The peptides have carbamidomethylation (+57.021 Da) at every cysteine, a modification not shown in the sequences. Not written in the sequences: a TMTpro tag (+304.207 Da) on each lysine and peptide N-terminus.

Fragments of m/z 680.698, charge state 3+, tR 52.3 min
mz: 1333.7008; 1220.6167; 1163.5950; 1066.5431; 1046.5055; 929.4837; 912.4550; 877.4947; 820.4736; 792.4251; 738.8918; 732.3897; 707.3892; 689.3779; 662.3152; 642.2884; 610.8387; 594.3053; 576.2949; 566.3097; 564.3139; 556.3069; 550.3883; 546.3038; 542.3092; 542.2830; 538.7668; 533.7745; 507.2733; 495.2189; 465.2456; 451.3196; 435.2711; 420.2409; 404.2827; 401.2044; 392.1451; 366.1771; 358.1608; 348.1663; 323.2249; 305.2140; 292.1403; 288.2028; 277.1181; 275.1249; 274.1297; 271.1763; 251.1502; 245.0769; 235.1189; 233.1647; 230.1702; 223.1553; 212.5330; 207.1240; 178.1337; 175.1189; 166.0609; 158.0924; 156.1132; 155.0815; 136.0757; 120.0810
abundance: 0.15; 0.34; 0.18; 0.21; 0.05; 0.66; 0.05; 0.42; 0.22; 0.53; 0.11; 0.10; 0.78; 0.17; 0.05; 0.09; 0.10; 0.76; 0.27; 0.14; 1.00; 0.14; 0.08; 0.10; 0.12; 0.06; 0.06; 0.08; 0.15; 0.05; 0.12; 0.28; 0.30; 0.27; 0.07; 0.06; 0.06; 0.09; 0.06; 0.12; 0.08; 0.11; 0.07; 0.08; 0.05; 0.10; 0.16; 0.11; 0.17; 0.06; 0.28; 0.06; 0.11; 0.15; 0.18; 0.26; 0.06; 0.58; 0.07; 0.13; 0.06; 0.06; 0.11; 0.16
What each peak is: {"120.0810": "Imm-F", "155.0815": "internal GP", "158.0924": "y1-NH3", "175.1189": "y1", "207.1240": "internal PH-CO", "223.1553": "internal HL-CO", "235.1189": "internal PH", "245.0769": "internal DE", "251.1502": "internal HL", "271.1763": "y2-NH3", "275.1249": "internal HH", "277.1181": "internal EF", "288.2028": "y2", "292.1403": "internal GPH", "305.2140": "cleaved tag", "358.1608": "internal LDE", "366.1771": "internal HLD", "392.1451": "internal DEF", "420.2409": "b1", "435.2711": "y3", "465.2456": "y7++", "495.2189": "internal HLDE", "507.2733": "b2", "533.7745": "y8++", "546.3038": "y4-H2O", "556.3069": "b8++", "564.3139": "y4", "566.3097": "a3", "576.2949": "b3-H2O", "594.3053": "b3", "662.3152": "y5-NH3", "689.3779": "b4-H2O", "707.3892": "b4", "738.8918": "b11++", "792.4251": "y6", "820.4736": "b5", "877.4947": "b6", "912.4550": "y7-NH3", "929.4837": "y7", "1066.5431": "y8", "1163.5950": "y9", "1220.6167": "y10", "1333.7008": "y11"}
Suggested sequence: DSSILGPHHLDEFIR
Probability correct: 0.99
Formula: C85[13C]7H143N23[15N]2O27
Intensity explained: 83%
Cleavages seen: 13 of 14
Neutral mass: 2039.072 Da
Residues the ladder does not order: L10-D11

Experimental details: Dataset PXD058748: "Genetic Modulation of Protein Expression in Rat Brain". Origin (species): Rattus norvegicus. Sample conditions: material: whole brain. The protease here was trypsin. The fragmentation method was HCD, and the measurements were made on Orbitrap Fusion.